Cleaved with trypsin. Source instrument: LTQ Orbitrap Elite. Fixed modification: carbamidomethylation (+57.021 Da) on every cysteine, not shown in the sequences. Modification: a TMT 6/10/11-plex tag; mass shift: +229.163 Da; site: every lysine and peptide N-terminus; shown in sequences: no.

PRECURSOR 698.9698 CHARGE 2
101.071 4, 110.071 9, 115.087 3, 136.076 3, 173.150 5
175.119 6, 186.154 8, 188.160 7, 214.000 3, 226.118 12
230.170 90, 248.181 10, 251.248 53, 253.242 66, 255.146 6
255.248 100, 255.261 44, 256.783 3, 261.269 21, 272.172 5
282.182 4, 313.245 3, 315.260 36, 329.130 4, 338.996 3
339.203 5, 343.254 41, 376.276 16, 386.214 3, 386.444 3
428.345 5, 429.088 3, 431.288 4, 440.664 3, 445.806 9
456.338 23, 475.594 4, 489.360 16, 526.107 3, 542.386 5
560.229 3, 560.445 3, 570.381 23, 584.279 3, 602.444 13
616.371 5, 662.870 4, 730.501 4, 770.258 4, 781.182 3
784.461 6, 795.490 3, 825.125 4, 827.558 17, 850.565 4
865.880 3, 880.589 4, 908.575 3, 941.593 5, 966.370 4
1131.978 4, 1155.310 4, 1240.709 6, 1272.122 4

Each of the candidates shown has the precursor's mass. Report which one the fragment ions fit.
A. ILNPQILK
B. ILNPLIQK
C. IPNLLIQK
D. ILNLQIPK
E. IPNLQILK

Select A (ILNPQILK). Ion matches (b and y): 11 for A, 7 for B, 3 for C, 6 for D and 7 for E.

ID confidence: 99%
Peak annotations: 376.276 y1+ +K; 489.360 y2+ +L; 602.444 y3+ +I; 730.501 y4+ +Q; 827.558 y5+ +P; 941.593 y6+ +N; 343.254 b1+ +I; 456.338 b2+ +L; 570.381 b3+ +N; 795.490 b5+ +PQ; 908.575 b6+ +I; 315.260 a1+; 428.345 a2+; 542.386 a3+; 339.203 internal PQI; 101.071 immonium Q; 230.170 intact tag